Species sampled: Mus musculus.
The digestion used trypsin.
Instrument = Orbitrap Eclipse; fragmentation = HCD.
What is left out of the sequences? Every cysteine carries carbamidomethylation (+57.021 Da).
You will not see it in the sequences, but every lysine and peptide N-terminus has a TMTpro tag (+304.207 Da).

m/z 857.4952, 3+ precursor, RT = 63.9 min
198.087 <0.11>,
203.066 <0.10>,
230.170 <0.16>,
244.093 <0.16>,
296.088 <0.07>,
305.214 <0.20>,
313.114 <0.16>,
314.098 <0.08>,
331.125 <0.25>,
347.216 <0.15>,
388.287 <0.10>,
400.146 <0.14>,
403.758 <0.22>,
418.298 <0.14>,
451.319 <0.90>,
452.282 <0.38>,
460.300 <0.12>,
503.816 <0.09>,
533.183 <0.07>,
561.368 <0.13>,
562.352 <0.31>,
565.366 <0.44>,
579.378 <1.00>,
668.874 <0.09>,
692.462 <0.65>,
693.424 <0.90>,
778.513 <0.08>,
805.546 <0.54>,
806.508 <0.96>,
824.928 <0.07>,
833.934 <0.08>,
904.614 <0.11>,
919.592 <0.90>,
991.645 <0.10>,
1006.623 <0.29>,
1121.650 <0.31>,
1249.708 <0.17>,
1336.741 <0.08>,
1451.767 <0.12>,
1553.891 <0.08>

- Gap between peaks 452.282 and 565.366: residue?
  The observed gap, 113.084, agrees with the residue mass of leucine or isoleucine (L/I), 113.084.

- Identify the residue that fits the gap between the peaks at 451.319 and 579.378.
  Gap of 128.059 observed, consistent with residue mass 128.059 for glutamine (Q).

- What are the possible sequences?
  {"FIQLLSDQSDQSVLIQK": 0.99}

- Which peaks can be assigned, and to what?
  * 451.319 = y1
* 579.378 = y2
* 692.462 = y3
* 805.546 = y4
* 904.614 = y5
* 991.645 = y6
* 452.282 = b1
* 565.366 = b2
* 693.424 = b3
* 806.508 = b4
* 919.592 = b5
* 1006.623 = b6
* 1121.650 = b7
* 1249.708 = b8
* 1336.741 = b9
* 1451.767 = b10
* 561.368 = y2-H2O
* 562.352 = y2-NH3
* 778.513 = a4
* 203.066 = int. SD
* 244.093 = int. DQ
* 313.114 = int. SDQ-H2O
* 331.125 = int. SDQ
* 305.214 = tag ion